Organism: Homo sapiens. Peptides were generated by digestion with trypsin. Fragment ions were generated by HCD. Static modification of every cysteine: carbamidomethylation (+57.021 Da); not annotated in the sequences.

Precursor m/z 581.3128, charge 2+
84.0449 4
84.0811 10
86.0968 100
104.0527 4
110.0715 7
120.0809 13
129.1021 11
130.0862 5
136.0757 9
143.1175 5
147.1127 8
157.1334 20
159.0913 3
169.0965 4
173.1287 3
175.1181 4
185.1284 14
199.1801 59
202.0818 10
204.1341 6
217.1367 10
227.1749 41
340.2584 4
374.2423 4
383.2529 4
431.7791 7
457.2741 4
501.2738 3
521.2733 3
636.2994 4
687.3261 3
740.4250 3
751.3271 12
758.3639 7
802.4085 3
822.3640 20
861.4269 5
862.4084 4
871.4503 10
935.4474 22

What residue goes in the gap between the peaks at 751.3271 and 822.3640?
Observed 71.0369, residue mass 71.0371, matched to alanine (A).

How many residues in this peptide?
11 amino acid residues.

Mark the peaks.
147.1127 = y1 +K | 204.1341 = y2 +G | 374.2423 = y4 +GL | 521.2733 = y5 +M(ox) | 636.2994 = y6 +D | 751.3271 = y7 +D | 822.3640 = y8 +A | 935.4474 = y9 +L | 227.1749 = b2 +LL | 340.2584 = b3 +L | 129.1021 = y1-H2O | 130.0862 = y1-NH3 | 457.2741 = y5-CH4SO | 687.3261 = y7-CH4SO | 758.3639 = y8-CH4SO | 871.4503 = y9-CH4SO | 199.1801 = a2 | 157.1334 = LA-CO internal | 185.1284 = LA internal | 84.0811 = imm K-NH3 | 86.0968 = imm L/I | 104.0527 = imm M

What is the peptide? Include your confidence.
LLLADDM(ox)GLGK
Estimated confidence: very high, 99%

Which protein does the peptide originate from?
SWI/SNF-related matrix-associated actin-dependent regulator of chromatin subfamily A-like protein 1 (SMARCAL1, Q9NZC9), residues 454 to 464.

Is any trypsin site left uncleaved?
Count: 0.

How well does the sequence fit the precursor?
That is an error of -0.1 ppm, since the calculated m/z is 581.3128.